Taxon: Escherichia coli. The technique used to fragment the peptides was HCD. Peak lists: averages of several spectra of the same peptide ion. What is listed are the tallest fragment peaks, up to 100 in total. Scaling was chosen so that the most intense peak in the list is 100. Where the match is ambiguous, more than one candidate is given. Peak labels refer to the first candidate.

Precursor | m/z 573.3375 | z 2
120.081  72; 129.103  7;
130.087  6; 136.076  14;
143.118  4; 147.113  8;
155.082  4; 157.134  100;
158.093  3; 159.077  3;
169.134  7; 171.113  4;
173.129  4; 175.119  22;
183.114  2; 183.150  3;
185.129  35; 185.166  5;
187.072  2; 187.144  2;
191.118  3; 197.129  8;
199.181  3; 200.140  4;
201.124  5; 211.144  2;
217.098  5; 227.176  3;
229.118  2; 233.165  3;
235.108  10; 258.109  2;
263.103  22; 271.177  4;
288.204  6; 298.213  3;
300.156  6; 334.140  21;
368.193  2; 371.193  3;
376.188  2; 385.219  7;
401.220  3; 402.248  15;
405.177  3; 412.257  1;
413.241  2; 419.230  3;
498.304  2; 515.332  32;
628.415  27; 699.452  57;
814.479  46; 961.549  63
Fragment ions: 175.12 [y1], 288.20 [y2], 402.25 [y3], 515.33 [y4], 628.42 [y5], 699.45 [y6], 814.48 [y7], 961.55 [y8], 185.13 [b2], 158.09 [y1-NH3], 271.18 [y2-NH3], 385.22 [y3-NH3], 498.30 [y4-NH3], 157.13 [a2], 159.08 [internal DA-CO], 187.07 [internal DA], 199.18 [internal LI-CO], 227.18 [internal LI], 235.11 [internal FD-CO], 263.10 [internal FD], 298.21 [internal ALI], 300.16 [internal DAL], 334.14 [internal FDA], 376.19 [internal IFD], 412.26 [internal ALIN], 413.24 [internal DALI], 120.08 [imm(F)]
Leading candidate: AIFDALINIR [confident]
Elemental formula: C53H88N14O14
Monoisotopic mass: 1144.6604 Da
From protein: Flagellar hook-associated protein 1 (flgK, P33235)
Order not shown by the fragments: A1-I2